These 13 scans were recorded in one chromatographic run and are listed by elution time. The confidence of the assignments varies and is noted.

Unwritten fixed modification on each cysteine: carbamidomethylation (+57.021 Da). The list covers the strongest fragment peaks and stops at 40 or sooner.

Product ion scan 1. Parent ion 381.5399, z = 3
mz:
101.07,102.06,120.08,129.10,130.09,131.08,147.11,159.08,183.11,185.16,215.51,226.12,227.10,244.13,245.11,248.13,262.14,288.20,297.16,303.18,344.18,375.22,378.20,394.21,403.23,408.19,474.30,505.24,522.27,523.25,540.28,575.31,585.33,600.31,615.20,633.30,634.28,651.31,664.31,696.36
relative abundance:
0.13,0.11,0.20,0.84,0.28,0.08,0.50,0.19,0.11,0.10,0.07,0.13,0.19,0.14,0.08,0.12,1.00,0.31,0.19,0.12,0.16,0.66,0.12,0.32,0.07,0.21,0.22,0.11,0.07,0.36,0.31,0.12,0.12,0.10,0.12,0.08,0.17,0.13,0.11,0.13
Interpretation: EGKPEQVIDK (confidence 0.90)
Modified residues: none | Chemical formula: C49H83N13O18 | Monoisotopic mass: 1141.5979 Da | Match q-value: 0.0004 | Order not shown by the fragments: E1-Q6
Fragment assignments:
mz,ion
262.14,y2
129.10,y1-H2O
375.22,y3
147.11,y1
523.25,b5-H2O
394.21,b4-H2O
130.09,y1-NH3
474.30,y4
159.08,a2
227.10,int PE
297.16,b3-H2O
244.13,y2-H2O
651.31,b6-H2O
101.07,imm(Q)
585.33,y5-NH3
102.06,a1
245.11,y2-NH3

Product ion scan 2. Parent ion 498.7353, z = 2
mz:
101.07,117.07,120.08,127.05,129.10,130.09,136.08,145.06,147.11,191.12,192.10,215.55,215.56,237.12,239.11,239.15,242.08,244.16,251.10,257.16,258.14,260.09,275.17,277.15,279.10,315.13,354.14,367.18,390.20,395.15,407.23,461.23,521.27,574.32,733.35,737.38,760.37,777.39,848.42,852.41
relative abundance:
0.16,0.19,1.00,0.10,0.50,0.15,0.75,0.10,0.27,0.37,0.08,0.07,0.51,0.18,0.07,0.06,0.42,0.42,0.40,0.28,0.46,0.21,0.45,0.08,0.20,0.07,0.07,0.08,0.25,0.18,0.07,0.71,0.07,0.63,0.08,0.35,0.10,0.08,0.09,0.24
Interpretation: GSDYLADQK (confidence 0.99)
Modified residues: none | Chemical formula: C42H65N11O17 | Monoisotopic mass: 995.4560 Da | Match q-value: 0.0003 | Order not shown by the fragments: G1-S2
Fragment assignments:
mz,ion
136.08,imm(Y)
461.23,y4
574.32,y5
129.10,y1-H2O
258.14,y2-NH3
275.17,y2
242.08,b3-H2O
251.10,int DY-CO
737.38,y6
257.16,y2-H2O
147.11,y1
390.20,y3
852.41,y7
260.09,b3
279.10,int DY
117.07,a2
101.07,imm(Q)
130.09,y1-NH3
145.06,b2
127.05,b2-H2O
277.15,int YL
315.13,int ADQ

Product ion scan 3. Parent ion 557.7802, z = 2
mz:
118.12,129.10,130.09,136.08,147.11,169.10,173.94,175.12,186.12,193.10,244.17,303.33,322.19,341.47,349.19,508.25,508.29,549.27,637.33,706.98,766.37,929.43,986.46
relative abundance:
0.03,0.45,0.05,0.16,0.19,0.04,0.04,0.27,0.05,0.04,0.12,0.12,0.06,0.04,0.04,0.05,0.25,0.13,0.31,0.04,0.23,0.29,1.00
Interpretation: KGYEEGYLR (confidence 0.99)
Modified residues: none | Chemical formula: C50H75N13O16 | Monoisotopic mass: 1113.5455 Da | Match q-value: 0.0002 | Order not shown by the fragments: G6-L8
Fragment assignments:
mz,ion
986.46,y8
637.33,y5
929.43,y7
175.12,y1
508.29,y4
766.37,y6
136.08,imm(Y)
549.27,precursor-NH3++
186.12,b2
169.10,b2-NH3
349.19,b3

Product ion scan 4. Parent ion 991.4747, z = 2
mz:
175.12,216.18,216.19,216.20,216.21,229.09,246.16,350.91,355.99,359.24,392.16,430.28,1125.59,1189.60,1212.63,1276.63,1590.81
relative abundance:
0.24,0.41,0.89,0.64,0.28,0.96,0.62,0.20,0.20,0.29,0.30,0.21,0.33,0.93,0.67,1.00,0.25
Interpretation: NNYGGSLSGGEQQM(ox)LAIAR (confidence 0.90)
Modified residues: oxidation on M14 | Chemical formula: C81H132N26O30S | Monoisotopic mass: 1980.9323 Da | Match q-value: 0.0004 | Order not shown by the fragments: G4-L7, G9-L15
Fragment assignments:
mz,ion
1276.63,y12
229.09,b2
1189.60,y11
1212.63,y12-CH4SO
246.16,y2
1125.59,y11-CH4SO
392.16,b3
359.24,y3
175.12,y1
430.28,y4

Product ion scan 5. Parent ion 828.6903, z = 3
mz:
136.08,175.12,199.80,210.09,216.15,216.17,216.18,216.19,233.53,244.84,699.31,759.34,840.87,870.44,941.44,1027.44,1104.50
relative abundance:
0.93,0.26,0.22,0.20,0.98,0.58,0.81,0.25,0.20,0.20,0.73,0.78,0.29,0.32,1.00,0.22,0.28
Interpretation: NGPYDAGEYPANMYLEGSDQHR (confidence 0.90)
Modified residues: none | Chemical formula: C106H150N30O38S | Monoisotopic mass: 2483.0448 Da | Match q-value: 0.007 | Order not shown by the fragments: N1-E8, P10-M13, L15-E16, G17-H21
Fragment assignments:
mz,ion
941.44,y8
136.08,imm(Y)
759.34,y13++
699.31,y6
840.87,y14++
1104.50,y9
175.12,y1

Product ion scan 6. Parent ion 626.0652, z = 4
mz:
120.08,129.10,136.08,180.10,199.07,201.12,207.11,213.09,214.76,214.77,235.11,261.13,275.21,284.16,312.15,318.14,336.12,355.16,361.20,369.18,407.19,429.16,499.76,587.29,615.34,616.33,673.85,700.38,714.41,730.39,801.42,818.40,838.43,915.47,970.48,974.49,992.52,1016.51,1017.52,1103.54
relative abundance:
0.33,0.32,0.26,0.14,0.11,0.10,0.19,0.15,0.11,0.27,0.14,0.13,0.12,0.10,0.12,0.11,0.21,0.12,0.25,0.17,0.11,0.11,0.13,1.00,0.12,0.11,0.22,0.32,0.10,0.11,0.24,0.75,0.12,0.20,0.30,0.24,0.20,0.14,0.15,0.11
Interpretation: ESLGLNPDTDIFTKPEQPEDKK (confidence 0.90)
Modified residues: none | Chemical formula: C109H173N27O40 | Monoisotopic mass: 2500.2333 Da | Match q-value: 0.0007 | Order not shown by the fragments: E1-D8, T9-D10, F12-K14, P15-Q17, P18-D20
Fragment assignments:
mz,ion
120.08,imm(F)
129.10,y1-H2O
970.48,y8
673.85,y11++
369.18,b4-H2O
838.43,y14++
275.21,y2
355.16,int PEQ
312.15,b3-H2O
730.39,y12++
616.33,y5
429.16,int PDTD
199.07,b2-H2O

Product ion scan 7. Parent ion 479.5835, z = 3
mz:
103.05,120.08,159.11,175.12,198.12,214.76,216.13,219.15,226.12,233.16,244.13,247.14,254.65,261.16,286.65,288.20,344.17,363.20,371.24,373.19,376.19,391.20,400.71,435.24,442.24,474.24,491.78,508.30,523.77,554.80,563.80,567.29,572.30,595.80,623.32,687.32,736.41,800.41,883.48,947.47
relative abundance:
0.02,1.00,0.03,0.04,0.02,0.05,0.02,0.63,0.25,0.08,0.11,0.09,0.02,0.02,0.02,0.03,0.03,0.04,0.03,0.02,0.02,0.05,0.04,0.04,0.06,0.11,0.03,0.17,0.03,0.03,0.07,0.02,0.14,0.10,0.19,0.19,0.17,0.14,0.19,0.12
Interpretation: FVGSVFLDHM(ox)LR (confidence 0.99)
Modified residues: oxidation on M10 | Chemical formula: C66H101N17O17S | Monoisotopic mass: 1435.7282 Da | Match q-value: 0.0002 | Order not shown by the fragments: F1-V2
Fragment assignments:
mz,ion
120.08,imm(F)
219.15,a2
226.12,int VGS-H2O
883.48,y7-CH4SO
623.32,y5-CH4SO
687.32,y5
508.30,y4-CH4SO
736.41,y6-CH4SO
572.30,y4
800.41,y6
947.47,y7
474.24,y7++
244.13,int VGS
595.80,y10++
247.14,b2
233.16,int FL-CO
563.80,y10-CH4SO++
442.24,y7-CH4SO++
391.20,b4
175.12,y1
400.71,y6++
363.20,a4
435.24,y3
371.24,y3-CH4SO
344.17,y5++
288.20,y2
491.78,y8-CH4SO++
523.77,y8++
286.65,y4++
373.19,b4-H2O
254.65,y4-CH4SO++
376.19,int FLD
261.16,int FL
567.29,y9++

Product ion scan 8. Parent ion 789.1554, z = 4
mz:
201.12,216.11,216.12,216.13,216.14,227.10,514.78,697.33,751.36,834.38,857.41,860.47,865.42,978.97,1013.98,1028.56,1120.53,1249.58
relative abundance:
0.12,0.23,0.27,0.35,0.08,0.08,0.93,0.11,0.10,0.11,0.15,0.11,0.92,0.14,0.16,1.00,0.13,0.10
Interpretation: DIAM(ox)HIAAM(ox)KPQYLNPEAVPADVIEKEK (confidence 0.60); else something unlisted (confidence 0.40)
Fragment assignments:
mz,ion
1028.56,y9
514.78,y9++
865.42,b15++
216.13,y5+++
1013.98,b18++
201.12,a2
860.47,y7
697.33,b6
227.10,int PE

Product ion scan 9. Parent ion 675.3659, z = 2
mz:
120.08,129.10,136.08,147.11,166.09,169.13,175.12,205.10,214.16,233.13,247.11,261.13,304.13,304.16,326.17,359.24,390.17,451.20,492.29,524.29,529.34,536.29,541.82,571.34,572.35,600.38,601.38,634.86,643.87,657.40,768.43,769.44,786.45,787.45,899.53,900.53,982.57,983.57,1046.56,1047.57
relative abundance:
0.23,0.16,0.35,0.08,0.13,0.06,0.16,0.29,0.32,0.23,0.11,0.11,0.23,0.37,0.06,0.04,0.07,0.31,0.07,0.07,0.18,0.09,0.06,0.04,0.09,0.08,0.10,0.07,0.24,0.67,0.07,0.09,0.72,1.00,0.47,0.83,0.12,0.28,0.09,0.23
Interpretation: FGVM(ox)IEGAGLALR (confidence 0.99)
Modified residues: oxidation on M4 | Chemical formula: C60H100N16O17S | Monoisotopic mass: 1348.7173 Da | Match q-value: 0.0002 | Order not shown by the fragments: F1-G2, G9-L10, A11-L12
Fragment assignments:
mz,ion
786.45,y8
657.40,y7
899.53,y9
304.16,b3
451.20,b4
205.10,b2
304.13,int GVM(ox)
233.13,int M(ox)I-CO
120.08,imm(F)
529.34,y5
175.12,y1
982.57,y10-CH4SO
261.13,int M(ox)I
247.11,int VM(ox)
1046.56,y10
600.38,y6
390.17,int M(ox)IE
768.43,y8-H2O
359.24,y3

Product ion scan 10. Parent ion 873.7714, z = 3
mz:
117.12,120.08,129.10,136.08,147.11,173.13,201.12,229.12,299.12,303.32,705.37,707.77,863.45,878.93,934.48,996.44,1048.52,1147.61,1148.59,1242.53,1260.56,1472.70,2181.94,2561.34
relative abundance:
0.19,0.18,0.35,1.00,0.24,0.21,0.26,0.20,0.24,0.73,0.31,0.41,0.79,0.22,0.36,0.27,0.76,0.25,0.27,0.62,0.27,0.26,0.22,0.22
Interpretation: ILEEHGAMDYTIVVNASASEAASLK (confidence 0.90)
Modified residues: none | Chemical formula: C113H183N29O40S | Monoisotopic mass: 2618.2898 Da | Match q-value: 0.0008 | Order not shown by the fragments: I1-D9, Y10-T11, I12-V13, S17-A18, S19-L24
Fragment assignments:
mz,ion
136.08,imm(Y)
863.45,y9
1048.52,y11
1242.53,b11-H2O
934.48,y10
129.10,y1-H2O
705.37,y7
1260.56,b11
996.44,b9
1472.70,b13
201.12,y4-NH3++
147.11,y1
878.93,b16++

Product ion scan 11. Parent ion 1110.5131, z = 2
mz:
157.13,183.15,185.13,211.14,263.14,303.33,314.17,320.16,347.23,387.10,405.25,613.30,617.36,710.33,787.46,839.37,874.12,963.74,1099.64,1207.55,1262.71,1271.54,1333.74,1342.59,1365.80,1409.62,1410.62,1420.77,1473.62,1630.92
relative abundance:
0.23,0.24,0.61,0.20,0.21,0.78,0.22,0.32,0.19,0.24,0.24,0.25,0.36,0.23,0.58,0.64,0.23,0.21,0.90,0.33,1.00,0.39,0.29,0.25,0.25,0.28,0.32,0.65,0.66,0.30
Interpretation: VYGLTNVMAGEM(ox)VEFETGEK (confidence 0.90)
Modified residues: oxidation on M12 | Chemical formula: C96H150N22O34S2 | Monoisotopic mass: 2219.0126 Da | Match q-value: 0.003 | Order not shown by the fragments: V1-Y2, L4-V7, G10-V13, F15-K20
Fragment assignments:
mz,ion
1473.62,y13
839.37,y7
1271.54,y11
1207.55,y11-CH4SO
320.16,b3
1410.62,y13-CH4SO isotope
1409.62,y13-CH4SO
1342.59,y12
710.33,y6
263.14,b2

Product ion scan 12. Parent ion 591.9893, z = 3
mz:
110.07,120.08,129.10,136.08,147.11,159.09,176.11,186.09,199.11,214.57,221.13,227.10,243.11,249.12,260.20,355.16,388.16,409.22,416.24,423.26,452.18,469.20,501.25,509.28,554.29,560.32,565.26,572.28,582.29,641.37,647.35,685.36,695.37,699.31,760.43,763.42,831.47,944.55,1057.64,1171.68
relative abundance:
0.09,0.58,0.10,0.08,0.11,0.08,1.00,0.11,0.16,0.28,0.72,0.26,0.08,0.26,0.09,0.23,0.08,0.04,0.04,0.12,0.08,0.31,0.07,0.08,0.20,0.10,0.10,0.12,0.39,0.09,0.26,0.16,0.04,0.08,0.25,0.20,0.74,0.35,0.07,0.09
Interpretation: FTPEQNLIALSHYLK (confidence 0.99)
Modified residues: none | Chemical formula: C83H128N20O23 | Monoisotopic mass: 1772.9461 Da | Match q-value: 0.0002 | Order not shown by the fragments: F1-T2, P3-Q5
Fragment assignments:
mz,ion
831.47,y7
221.13,a2
120.08,imm(F)
582.29,int PEQNL
944.55,y8
469.20,int PEQN
647.35,y5
249.12,b2
227.10,int PE
760.43,y6
355.16,int PEQ
763.42,y13++
199.11,int TP
423.26,y3
147.11,y1
560.32,y4
129.10,y1-H2O
641.37,y11-H2O++
1171.68,y10
110.07,imm(H)
260.20,y2
699.31,b6-H2O
243.11,int QN
388.16,int SHY
509.28,y13+++
136.08,imm(Y)
501.25,int LSHY
1057.64,y9
416.24,y7++
695.37,int PEQNLI
409.22,int ALSH

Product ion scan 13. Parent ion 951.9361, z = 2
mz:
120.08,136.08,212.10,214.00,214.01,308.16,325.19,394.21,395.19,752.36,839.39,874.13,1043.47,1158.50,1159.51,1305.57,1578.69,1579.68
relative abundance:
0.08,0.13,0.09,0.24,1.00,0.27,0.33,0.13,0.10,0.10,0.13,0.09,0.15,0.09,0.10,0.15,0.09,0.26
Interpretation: NPISWFDGFSSFNEQK (confidence 0.90)
Modified residues: none | Chemical formula: C88H119N21O27 | Monoisotopic mass: 1901.8584 Da | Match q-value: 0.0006 | Order not shown by the fragments: N1-P2, S4-W5, G8-F9, S11-K16
Fragment assignments:
mz,ion
325.19,b3
308.16,b3-NH3
1305.57,y11
1043.47,y9
394.21,b4-H2O
839.39,y7
395.19,b4-NH3
752.36,y6
1159.51,y10 isotope
1578.69,y13
1158.50,y10
212.10,b2
120.08,imm(F)

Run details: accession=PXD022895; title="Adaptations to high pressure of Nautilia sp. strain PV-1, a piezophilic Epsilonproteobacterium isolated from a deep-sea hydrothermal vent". Sample source (organism): Nautilia sp. PV-1. The study examines how hydrostatic pressure affects protein expression in a piezophilic, thermophilic, chemolithoautotrophic deep-sea vent bacterium. Cells were grown in a high-pressure continuous culture at high pressure (20 MPa) and low pressure, and in low-pressure batch culture, and compared by label-free spectral-counting proteomics with two biological and two technical replicates. Cells lysed in Laemmli buffer with sonication and urea, SDS-PAGE gel bands trypsin-digested, peptides desalted on a precolumn and separated on a 75 µm nano column; label-free spectral counting on Q Exactive HF with nanoelectrospray. Conditions of this sample: strain: PV-1; material: cells; genome: NZ_CP026530. The proteins were cleaved with trypsin. Spectrometer: Q Exactive HF.